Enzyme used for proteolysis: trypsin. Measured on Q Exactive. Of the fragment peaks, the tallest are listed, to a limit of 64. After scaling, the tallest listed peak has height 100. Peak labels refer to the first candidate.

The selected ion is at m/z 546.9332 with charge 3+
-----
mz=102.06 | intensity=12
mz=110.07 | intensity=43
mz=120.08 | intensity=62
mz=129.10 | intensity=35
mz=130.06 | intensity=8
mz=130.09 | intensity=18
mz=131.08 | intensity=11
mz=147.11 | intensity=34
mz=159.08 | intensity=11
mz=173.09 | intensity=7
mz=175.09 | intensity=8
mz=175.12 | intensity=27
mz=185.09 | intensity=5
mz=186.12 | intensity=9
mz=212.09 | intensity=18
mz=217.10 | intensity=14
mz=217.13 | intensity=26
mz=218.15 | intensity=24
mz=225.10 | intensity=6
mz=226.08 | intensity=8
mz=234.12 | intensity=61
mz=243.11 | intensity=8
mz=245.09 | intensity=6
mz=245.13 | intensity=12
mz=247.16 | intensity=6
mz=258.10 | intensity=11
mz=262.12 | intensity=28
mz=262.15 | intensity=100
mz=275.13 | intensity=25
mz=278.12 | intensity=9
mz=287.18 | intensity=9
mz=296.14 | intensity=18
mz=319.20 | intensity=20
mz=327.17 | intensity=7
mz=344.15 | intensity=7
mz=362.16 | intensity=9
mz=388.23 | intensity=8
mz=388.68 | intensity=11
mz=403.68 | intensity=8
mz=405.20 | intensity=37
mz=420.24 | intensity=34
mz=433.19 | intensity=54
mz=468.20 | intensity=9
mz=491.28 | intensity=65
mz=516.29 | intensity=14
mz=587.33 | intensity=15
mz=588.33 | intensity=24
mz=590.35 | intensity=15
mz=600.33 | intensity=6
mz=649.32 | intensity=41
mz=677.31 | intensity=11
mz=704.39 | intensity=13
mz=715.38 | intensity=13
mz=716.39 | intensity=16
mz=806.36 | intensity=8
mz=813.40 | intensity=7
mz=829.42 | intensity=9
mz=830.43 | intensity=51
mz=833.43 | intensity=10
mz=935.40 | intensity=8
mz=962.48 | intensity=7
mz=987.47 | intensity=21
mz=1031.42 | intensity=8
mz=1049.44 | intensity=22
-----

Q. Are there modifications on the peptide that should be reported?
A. Modifications to report: none.

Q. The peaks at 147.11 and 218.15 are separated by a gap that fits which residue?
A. With a residue mass of 71.04, alanine (A) matches the gap of 71.04.

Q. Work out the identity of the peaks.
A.
imm(E): 102.06
imm(H): 110.07
imm(F): 120.08
y(1)-H2O: 129.10
y(1)-NH3: 130.09
a(2): 131.08
y(1): 147.11
b(2): 159.08
internal AT: 173.09
b(4) 2+: 217.10
internal PF-CO: 217.13
y(2): 218.15
internal SH: 225.10
internal PF: 245.13
internal HH: 275.13
b(3)-H2O: 278.12
b(3): 296.14
y(3): 319.20
internal SHH-H2O: 344.15
internal SHH: 362.16
b(7) 2+: 403.68
a(4): 405.20
y(4): 420.24
b(4): 433.19
b(8) 2+: 468.20
y(5): 491.28
y(6): 590.35
a(6): 649.32
b(6): 677.31
y(7): 704.39
b(7): 806.36
y(8): 833.43
b(8): 935.40
y(9): 962.48
b(9): 1049.44

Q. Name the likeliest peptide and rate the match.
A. ASHHPFEENVATTAK, probability 99%

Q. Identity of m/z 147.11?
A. That's y(1) at m/z 147.11, in other words the last residue (K), charge 1+.